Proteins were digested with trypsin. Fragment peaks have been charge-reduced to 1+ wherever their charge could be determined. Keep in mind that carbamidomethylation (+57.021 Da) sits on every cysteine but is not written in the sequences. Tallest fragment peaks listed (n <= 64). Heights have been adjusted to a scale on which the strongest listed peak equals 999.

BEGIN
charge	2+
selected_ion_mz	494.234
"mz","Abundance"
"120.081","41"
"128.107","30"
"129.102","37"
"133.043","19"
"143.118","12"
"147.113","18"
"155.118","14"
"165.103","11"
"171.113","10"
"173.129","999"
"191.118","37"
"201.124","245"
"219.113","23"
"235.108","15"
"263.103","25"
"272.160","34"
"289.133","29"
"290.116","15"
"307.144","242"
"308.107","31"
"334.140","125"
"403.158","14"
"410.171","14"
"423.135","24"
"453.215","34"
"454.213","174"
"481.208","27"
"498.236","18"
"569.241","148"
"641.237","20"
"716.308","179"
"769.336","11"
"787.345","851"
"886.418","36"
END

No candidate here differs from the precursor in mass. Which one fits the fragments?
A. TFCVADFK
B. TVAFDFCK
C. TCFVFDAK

Select B (TVAFDFCK). b and y ion matches: 2 for A, 9 for B and 2 for C.

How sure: 99%
Assigned peaks:
| m/z | ion |
|---|---|
| 173.129 | a2 |
| 787.345 | y6 |
| 201.124 | b2 |
| 307.144 | y2 |
| 716.308 | y5 |
| 454.213 | y3 |
| 569.241 | y4 |
| 334.140 | internal AFD |
| 120.081 | imm. F |
| 129.102 | y1-H2O |
| 191.118 | internal AF-CO |
| 886.418 | y7 |
| 272.160 | b3 |
| 308.107 | internal FC |
| 289.133 | y2-H2O |
| 481.208 | internal AFDF |
| 263.103 | internal FD |
| 423.135 | internal DFC |
| 219.113 | internal AF |
| 133.043 | imm. C(cam) |
| 147.113 | y1 |
| 290.116 | y2-NH3 |
| 235.108 | internal FD-CO |
| 410.171 | internal FDF |
| 143.118 | internal VA-CO |
| 769.336 | y6-H2O |
| 171.113 | internal VA |